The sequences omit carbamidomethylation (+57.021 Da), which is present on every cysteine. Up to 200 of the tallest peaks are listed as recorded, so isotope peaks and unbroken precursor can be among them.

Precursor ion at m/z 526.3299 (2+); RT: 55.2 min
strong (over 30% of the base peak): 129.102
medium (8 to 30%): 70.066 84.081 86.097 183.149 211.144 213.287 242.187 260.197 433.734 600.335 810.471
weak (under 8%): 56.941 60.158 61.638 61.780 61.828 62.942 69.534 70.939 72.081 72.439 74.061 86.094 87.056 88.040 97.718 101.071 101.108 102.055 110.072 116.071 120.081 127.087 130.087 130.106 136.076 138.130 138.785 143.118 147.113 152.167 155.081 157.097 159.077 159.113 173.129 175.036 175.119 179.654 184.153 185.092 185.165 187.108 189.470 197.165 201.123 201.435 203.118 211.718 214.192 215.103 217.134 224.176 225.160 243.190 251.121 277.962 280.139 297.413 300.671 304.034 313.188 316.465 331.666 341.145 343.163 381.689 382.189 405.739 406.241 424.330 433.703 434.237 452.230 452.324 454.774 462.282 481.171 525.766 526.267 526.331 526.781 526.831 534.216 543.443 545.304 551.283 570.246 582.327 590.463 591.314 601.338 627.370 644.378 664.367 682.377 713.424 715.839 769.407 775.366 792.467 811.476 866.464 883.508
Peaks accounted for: y1 +K at 147.113, y2 +L at 260.197, y6 at 600.335, y6^2+ at 300.671, y7 +I at 713.424, y8 +P at 810.471, y8^2+ at 405.739, y9^2+ +I at 462.282, b2 +KI at 242.187, b4 +PI at 452.324, b8 at 792.467, y1-H2O at 129.102, y1-NH3 at 130.087, y6-H2O at 582.327, b2-H2O at 224.176, b2-NH3 at 225.160, a1 at 101.108, a2 at 214.192, a4 at 424.330, precursor^2+ at 526.331, int. PGAD at 341.145, int. PIPGAD at 551.283, imm. P at 70.066, imm. K-NH3 at 84.081, imm. L/I at 86.097, imm. D at 88.040, y1-H2O 13C at 130.106, b2 13C at 243.190, y8^2+ 13C at 406.241, precursor^2+ 13C at 526.831, y6 13C at 601.338, y8 13C at 811.476
Best hit: KIPIPGADLK
Reliability: probable, 90%
Modified residues: none
Molecular formula: C49H86N12O13
Precursor error: +1.4 ppm
Matched intensity: 64%
Bond coverage: 6 of 9

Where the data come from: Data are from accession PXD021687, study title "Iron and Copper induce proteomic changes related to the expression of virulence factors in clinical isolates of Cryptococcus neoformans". Biological source: Cryptococcus neoformans VNI. Conditions of this sample: strain: clinical isolate 2807 (VNI); material: cytoplasmic protein extract of yeast cells; medium: minimal medium. The protease here was trypsin. Analysis was carried out on Q Exactive HF.